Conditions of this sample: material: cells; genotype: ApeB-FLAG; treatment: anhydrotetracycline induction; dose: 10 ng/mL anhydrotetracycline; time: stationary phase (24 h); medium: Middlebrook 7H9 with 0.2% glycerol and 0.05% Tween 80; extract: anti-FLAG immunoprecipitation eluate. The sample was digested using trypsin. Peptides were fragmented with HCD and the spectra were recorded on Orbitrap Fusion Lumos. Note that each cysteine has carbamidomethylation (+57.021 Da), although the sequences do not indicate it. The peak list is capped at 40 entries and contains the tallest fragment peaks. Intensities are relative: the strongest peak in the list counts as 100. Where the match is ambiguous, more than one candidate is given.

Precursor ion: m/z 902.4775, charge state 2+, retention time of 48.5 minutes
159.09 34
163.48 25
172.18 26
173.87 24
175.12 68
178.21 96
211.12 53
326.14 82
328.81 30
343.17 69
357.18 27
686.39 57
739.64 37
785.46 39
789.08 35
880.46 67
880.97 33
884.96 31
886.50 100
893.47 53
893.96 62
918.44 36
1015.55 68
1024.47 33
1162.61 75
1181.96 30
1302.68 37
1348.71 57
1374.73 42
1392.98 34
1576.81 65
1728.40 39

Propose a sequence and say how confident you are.
ARDIWFETVAIAQQR
Confidence: firm, 99%

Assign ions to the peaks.
175.12 (y1 +R); 686.39 (y6); 785.46 (y7 +V); 886.50 (y8 +T); 1015.55 (y9 +E); 1162.61 (y10 +F); 1348.71 (y11 +W); 1576.81 (y13 +DI); 343.17 (b3 +ARD); 918.44 (b7); 1302.68 (b11); 211.12 (b2-17); 326.14 (b3-17); 893.47 (precursor-18^2+); 893.96 (precursor-17^2+); 159.09 (W immonium)

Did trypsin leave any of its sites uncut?
Number missed: 1, directly after R2.

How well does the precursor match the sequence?
A theoretical m/z of 902.4787 puts the error at -1.3 ppm.